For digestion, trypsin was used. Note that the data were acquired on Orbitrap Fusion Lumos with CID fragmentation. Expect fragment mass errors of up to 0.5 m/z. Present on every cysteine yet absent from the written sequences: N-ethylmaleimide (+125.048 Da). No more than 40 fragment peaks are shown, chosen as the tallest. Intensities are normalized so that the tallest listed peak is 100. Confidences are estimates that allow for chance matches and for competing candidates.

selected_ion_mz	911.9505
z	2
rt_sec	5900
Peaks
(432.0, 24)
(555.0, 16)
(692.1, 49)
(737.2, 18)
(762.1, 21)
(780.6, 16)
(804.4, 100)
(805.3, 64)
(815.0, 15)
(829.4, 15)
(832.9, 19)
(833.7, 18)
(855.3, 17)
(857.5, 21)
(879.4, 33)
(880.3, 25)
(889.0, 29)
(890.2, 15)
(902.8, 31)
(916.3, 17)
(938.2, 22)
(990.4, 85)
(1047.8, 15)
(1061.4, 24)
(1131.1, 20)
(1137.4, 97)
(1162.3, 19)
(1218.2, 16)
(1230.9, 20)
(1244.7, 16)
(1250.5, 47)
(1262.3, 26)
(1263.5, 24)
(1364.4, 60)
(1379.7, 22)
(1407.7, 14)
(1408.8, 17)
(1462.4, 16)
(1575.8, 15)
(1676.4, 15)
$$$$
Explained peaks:
432.0 → y4
692.1 → y6
990.4 → y9
1137.4 → y10
1250.5 → y11
1379.7 → y12
890.2 → b8
1262.3 → b11
1462.4 → b13
1575.8 → b14
1676.4 → b15
916.3 → y8-NH3
555.0 → b5-H2O
902.8 → precursor-H2O++
1263.5 → b11 isotope
Interpretation: TINDEIM[Oxidation]GQIMEAITK
Estimated confidence: almost certain, 99%
Mods: oxidation on M7
Chemical formula: C76H131N19O28S2
Bond coverage: 11 of 15
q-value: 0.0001
Stretches of unproven order: T1-D4, Q9-I10